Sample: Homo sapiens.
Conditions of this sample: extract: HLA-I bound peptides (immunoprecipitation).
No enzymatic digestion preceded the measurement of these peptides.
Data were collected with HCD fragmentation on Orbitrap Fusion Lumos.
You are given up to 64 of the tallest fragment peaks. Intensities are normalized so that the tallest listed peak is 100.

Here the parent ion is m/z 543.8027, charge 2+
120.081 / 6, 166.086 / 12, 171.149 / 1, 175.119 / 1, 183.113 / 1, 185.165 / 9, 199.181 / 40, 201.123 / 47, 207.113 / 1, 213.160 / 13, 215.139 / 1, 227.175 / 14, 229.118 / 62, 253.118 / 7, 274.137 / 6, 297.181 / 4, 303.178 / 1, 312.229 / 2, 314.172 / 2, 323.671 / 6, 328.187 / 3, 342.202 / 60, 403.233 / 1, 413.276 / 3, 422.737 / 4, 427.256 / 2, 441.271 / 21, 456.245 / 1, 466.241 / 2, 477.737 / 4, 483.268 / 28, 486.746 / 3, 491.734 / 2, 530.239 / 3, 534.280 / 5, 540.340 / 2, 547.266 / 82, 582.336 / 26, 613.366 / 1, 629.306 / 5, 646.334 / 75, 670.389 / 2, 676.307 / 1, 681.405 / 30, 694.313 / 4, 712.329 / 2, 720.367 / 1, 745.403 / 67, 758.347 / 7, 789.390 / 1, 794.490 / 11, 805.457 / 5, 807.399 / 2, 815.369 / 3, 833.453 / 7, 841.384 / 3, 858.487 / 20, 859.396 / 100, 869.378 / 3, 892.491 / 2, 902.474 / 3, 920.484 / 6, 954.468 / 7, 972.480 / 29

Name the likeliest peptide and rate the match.
DLLVVPM(ox)QR
Probability: 99%

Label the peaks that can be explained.
175.119: y1+
185.165: internal LV-CO
199.181: internal LL-CO
201.123: a2+
213.160: internal LV
227.175: internal LL
229.118: b2+
274.137: y4++
303.178: y2+
312.229: internal LVV
323.671: y5++
342.202: b3+
413.276: a4+
441.271: b4+
483.268: y4-CH4SO+
530.239: y4-NH3+
540.340: b5+
547.266: y4+
582.336: y5-CH4SO+
629.306: y5-NH3+
646.334: y5+
681.405: y6-CH4SO+
745.403: y6+
794.490: y7-CH4SO+
858.487: y7+

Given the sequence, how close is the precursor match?
Expected m/z 543.8024; deviation +0.5 ppm.

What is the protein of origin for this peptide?
Guanine nucleotide exchange factor VAV2 (VAV2, P52735), residues 327 to 335 (shared; other genes: 1).

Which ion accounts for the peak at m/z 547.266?
The ion observed at m/z 547.266 is y4+. It represents the last 4 residues (PMQR), charge 1+.